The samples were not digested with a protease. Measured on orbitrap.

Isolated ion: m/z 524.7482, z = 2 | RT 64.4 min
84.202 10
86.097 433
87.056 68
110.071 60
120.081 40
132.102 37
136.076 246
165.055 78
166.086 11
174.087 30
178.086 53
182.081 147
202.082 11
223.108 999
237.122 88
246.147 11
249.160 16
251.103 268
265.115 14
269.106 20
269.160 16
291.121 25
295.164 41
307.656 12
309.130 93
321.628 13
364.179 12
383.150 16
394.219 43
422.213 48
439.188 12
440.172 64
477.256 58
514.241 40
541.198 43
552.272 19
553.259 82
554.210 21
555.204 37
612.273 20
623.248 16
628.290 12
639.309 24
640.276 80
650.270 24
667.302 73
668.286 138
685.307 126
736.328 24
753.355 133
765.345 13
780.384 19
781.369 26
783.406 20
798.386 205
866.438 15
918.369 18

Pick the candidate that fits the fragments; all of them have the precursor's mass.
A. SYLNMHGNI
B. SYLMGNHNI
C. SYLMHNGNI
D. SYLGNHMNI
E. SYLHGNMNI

Answer: D (SYLGNHMNI).

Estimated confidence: 99%
Peaks accounted for: imm. L/I (86.097), imm. N (87.056), imm. H (110.071), y1 (132.102), imm. Y (136.076), a2 (223.108), y2 (246.147), b2 (251.103), int(HM) (269.106), int(GNH) (309.130), int(NHM) (383.150), int(LGNH) (422.213), int(GNHM) (440.172), y4 (514.241), y5 (628.290), y6-NH3 (668.286), y6 (685.307), y7-NH3 (781.369), y7 (798.386)